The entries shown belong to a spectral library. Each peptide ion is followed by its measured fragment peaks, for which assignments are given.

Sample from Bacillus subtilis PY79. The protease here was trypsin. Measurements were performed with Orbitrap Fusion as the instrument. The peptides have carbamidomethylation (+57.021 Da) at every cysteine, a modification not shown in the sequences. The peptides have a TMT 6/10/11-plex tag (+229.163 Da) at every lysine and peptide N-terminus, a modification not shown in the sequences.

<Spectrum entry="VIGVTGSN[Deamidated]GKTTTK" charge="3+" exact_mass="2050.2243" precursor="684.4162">
<peak_mz>110.072 159.134 175.119 176.160 186.088 188.160 229.094 230.171 248.181 259.267 301.244 312.168 315.260 316.219 328.162 329.240 344.214 376.277 442.324 463.309 477.325 499.346 542.388 570.420 571.342 578.372 598.414 603.337 675.914 679.421 695.407 699.462 759.551 787.546 829.569 857.581 935.574 936.572 938.553 957.653 958.543 1024.599 1028.705 1051.599 1093.699 1138.648 1162.723 1192.690 1208.710 1209.709 1325.829 1352.784 1405.851 1453.829 1552.903 1564.871 1609.919 1723.004 1735.969 1822.070 1851.063 1893.103 2006.199 2033.213</peak_mz>
<I>0.02 0.02 0.02 0.06 0.02 0.04 0.04 0.44 0.06 1.00 0.10 0.02 0.03 0.02 0.03 0.16 0.05 0.07 0.06 0.04 0.02 0.08 0.02 0.02 0.05 0.02 0.05 0.04 0.07 0.04 0.02 0.02 0.02 0.02 0.02 0.05 0.07 0.16 0.02 0.05 0.11 0.07 0.05 0.03 0.46 0.02 0.02 0.06 0.09 0.19 0.02 0.04 0.02 0.05 0.02 0.02 0.08 0.09 0.02 0.04 0.02 0.33 0.06 0.03</I>
<ann>"" "" "" "" "" "" "" "tag ion" "" "" "a1" "" "" "" "" "b1" "" "y1" "b2" "" "y2" "b3" "" "a4" "" "y3" "b4" "" "" "y4" "" "b5" "" "" "" "" "" "" "" "" "b8" "" "" "" "y6" "" "" "" "" "" "" "y9" "" "y10" "y11" "" "y12" "y13" "" "" "" "" "" ""</ann>
</Spectrum>
Estimated confidence: very high

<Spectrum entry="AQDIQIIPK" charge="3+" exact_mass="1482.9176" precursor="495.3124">
<peak_mz>101.071 110.072 120.081 175.119 176.160 188.160 201.124 230.171 242.150 248.181 259.266 273.213 289.163 301.208 316.201 329.193 343.255 376.277 386.261 401.273 429.267 469.298 472.326 473.330 543.292 544.294 571.367 576.393 582.383 586.414 629.384 657.379 674.405 699.498 708.426 745.498 757.442 784.436 785.437 853.502 870.525 891.563 898.521 973.611 1036.535 1121.675 1194.661 1325.695</peak_mz>
<I>0.04 0.04 0.04 0.01 0.02 0.01 0.01 0.19 0.01 0.05 0.39 0.02 0.03 0.04 0.01 0.01 0.01 0.24 0.02 0.01 0.07 0.01 0.01 1.00 0.01 0.69 0.01 0.02 0.01 0.05 0.11 0.31 0.05 0.02 0.01 0.02 0.11 0.01 0.69 0.01 0.03 0.01 0.11 0.03 0.02 0.02 0.02 0.03</I>
<ann>"immonium Q" "" "" "" "" "" "" "tag ion" "internal IQ" "" "" "a1" "" "b1" "" "" "" "y1" "" "a2" "b2" "" "" "y2" "" "b3" "" "" "" "y3" "a4" "b4" "" "y4" "" "" "a5" "" "b5" "" "a6" "" "b6" "" "" "" "" ""</ann>
</Spectrum>
Estimated confidence: very high

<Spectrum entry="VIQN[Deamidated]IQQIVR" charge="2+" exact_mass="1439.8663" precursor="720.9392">
<peak_mz>101.071 110.071 120.081 136.076 158.092 175.119 176.160 188.160 230.170 242.150 248.181 259.265 283.143 301.244 305.161 311.139 315.260 329.239 331.218 343.255 359.213 370.209 376.276 442.324 447.314 451.230 472.298 473.330 522.277 529.319 570.383 585.382 669.346 673.409 685.410 756.475 757.426 770.393 770.499 798.495 825.496 829.432 839.416 854.477 857.427 871.502 879.554 919.472 926.554 929.561 938.486 956.493 999.559 1001.610 1054.612 1082.533 1112.645 1211.715 1238.592 1265.592 1265.726 1282.606 1282.750 1440.739</peak_mz>
<I>0.02 0.06 0.06 0.07 0.03 0.11 0.05 0.06 0.40 0.02 0.13 1.00 0.04 0.06 0.02 0.02 0.04 0.09 0.04 0.04 0.04 0.02 0.06 0.05 0.02 0.03 0.03 0.02 0.04 0.02 0.05 0.03 0.03 0.04 0.12 0.24 0.02 0.04 0.02 0.05 0.02 0.02 0.05 0.02 0.07 0.07 0.10 0.02 0.03 0.02 0.02 0.03 0.04 0.02 0.03 0.05 0.06 0.02 0.02 0.02 0.02 0.13 0.14 0.10</I>
<ann>"immonium Q" "" "" "" "y1-17" "y1" "" "" "tag ion" "" "" "" "" "a1" "" "" "" "b1" "" "" "" "internal IQQ" "" "b2" "" "" "" "" "" "" "b3" "" "" "" "b4" "y6" "" "" "a5" "b5" "" "" "" "y7-17" "" "y7" "" "" "b6" "" "" "" "y8" "" "b7" "" "y9" "" "" "" "" "" "" ""</ann>
</Spectrum>
Estimated confidence: very high

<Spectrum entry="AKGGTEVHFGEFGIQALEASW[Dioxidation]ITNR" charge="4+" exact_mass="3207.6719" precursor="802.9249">
<peak_mz>101.071 110.071 120.081 136.076 175.119 178.233 188.160 230.170 248.181 259.266 272.136 289.162 306.109 313.244 334.140 343.210 373.184 376.276 390.210 503.293 524.960 538.231 564.651 592.990 619.368 636.361 639.039 673.370 704.339 721.366 808.397 810.419 879.434 891.459 931.524 944.534 974.606 990.467 1002.598 1005.544 1008.476 1073.669 1101.669 1121.561 1192.599 1194.739 1210.734 1238.728 1303.629 1320.656 1357.802 1385.797 1442.818 1543.871 1571.862 1587.913 1690.932 1718.932 1747.952 1775.953 1861.041 1888.033 2088.131 2250.184</peak_mz>
<I>0.03 0.18 0.09 0.03 0.06 0.04 0.02 0.15 0.10 0.42 0.02 0.02 0.02 0.03 0.02 0.02 0.02 0.09 0.04 0.03 0.03 0.02 0.03 0.05 0.02 0.02 0.02 0.04 0.12 0.02 0.13 0.02 0.22 0.09 0.03 0.03 0.10 0.02 0.53 0.04 0.22 0.14 0.74 0.18 0.16 0.02 0.23 0.73 0.04 0.08 0.04 0.20 0.36 0.29 0.68 0.05 0.17 0.25 0.04 1.00 0.08 0.07 0.03 0.06</I>
<ann>"immonium Q" "immonium H" "immonium F" "" "y1" "" "" "tag ion" "" "" "y2-17" "y2" "internal SW[Dioxidation]" "" "internal FGE" "" "y3-17" "" "y3" "y4" "" "" "" "" "" "" "" "" "y5-17" "y5" "y6" "y14-18^2" "y7" "" "" "" "a6" "y8-18" "b6" "" "y8" "a7" "b7" "y9" "y10" "" "a8" "b8" "y11-17" "y11" "a9" "b9" "b10" "a11" "b11" "" "a12" "b12" "a13" "b13" "" "" "b16" ""</ann>
</Spectrum>
Estimated confidence: high